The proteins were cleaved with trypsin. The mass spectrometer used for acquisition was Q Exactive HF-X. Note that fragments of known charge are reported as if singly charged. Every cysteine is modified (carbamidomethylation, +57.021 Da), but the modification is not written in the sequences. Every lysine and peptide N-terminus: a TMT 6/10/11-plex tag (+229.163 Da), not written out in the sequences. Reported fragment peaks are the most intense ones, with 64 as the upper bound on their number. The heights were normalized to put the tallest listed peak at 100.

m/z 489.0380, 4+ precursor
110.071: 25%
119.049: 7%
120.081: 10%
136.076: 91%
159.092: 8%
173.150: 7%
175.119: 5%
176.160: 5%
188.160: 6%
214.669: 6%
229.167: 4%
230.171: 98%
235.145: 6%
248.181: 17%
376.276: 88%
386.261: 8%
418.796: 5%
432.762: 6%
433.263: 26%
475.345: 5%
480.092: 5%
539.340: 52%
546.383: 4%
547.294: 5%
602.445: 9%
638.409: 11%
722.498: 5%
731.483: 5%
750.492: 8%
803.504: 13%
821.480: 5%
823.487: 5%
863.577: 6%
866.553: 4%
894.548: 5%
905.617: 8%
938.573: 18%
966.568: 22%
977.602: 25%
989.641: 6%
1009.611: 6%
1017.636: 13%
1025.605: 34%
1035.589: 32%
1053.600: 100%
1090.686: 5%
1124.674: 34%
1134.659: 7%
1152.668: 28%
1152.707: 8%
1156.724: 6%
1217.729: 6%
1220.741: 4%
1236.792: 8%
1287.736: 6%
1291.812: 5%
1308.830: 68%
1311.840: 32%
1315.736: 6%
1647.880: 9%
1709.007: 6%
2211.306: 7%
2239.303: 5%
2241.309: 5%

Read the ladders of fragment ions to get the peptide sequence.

The precursor has m/z 489.0380 and charge 4+, which gives a neutral mass of 1952.123 Da.

Starting from water plus a proton (19.018), the y series reads from the C-terminus:
y1 376.276: +357.258 = K(+229.16)
y2 539.340: +163.064 = Y
y3 638.409: +99.069 = V
End of the y ladder to MH+: 1314.72 = an unread stretch

b series, reading in from the N-terminus, initial value a proton (1.007):
b? 803.504: +802.497 = an unread stretch
b? 966.568: +163.064 = Y
b? 1053.600: +87.032 = S
b? 1152.668: +99.068 = V
b? 1315.736: +163.068 = Y
Last b -> MH+ - H2O (whole peptide): 619.38 = an unread stretch

These singly charged ions give only part of the sequence: [802.497 Da]YSVYVYK.

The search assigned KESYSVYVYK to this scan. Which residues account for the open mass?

802.497 Da is [TMT6plex]-K[TMT6plex]ES, whose residues add up to 802.495.
Peptide mass: 1952.123 Da (calculated).

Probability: 99%
What each peak is: [(136.076, "imm Y"), (230.171, "tag ion"), (376.276, "y_1"), (539.340, "y_2"), (638.409, "y_3"), (803.504, "b_3"), (938.573, "a_4"), (966.568, "b_4"), (1025.605, "a_5"), (1035.589, "b_5-H2O"), (1053.600, "b_5"), (1124.674, "a_6"), (1134.659, "b_6-H2O"), (1152.668, "b_6"), (1287.736, "a_7"), (1315.736, "b_7")]